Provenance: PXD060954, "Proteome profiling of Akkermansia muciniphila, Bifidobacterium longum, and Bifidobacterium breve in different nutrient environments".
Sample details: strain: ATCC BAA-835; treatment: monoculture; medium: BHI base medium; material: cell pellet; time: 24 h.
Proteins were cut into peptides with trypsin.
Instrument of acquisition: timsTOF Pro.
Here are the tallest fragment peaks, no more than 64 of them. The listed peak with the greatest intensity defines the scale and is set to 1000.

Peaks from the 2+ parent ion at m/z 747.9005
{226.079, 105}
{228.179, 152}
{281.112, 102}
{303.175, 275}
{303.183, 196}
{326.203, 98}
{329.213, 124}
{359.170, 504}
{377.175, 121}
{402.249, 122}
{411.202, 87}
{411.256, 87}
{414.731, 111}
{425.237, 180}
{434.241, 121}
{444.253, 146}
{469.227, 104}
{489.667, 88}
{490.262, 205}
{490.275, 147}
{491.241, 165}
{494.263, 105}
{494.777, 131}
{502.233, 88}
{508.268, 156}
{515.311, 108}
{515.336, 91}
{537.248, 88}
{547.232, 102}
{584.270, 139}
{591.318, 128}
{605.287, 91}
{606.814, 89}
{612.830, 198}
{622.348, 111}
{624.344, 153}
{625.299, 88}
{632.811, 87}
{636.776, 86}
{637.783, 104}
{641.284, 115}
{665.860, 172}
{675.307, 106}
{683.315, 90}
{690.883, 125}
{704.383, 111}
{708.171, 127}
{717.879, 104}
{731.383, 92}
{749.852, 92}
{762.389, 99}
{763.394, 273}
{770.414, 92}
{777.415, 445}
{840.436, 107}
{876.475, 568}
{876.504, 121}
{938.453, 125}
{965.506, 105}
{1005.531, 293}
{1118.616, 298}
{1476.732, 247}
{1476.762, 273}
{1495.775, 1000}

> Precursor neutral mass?
1493.786 Da, from (m/z − 1.00728) × 2.

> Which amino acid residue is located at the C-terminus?
That is arginine (R).

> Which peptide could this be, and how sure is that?
1) FTQIEVFDIVQR [secure, 99%]

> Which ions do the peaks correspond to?
y2 = 303.175, y3 = 402.249, y4 = 515.336, y6 = 777.415, y7 = 876.504, y8 = 1005.531, y9 = 1118.616, b3 = 377.175, b4 = 490.262, y8-H2O++ = 494.263, y11-NH3++ = 665.860, b3-H2O = 359.170

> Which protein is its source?
Histone family protein DNA-binding protein (Amuc_0281, B2UMR7), residues 20 to 31.

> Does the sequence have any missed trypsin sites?
There are none.

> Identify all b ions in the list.
b3 and b4.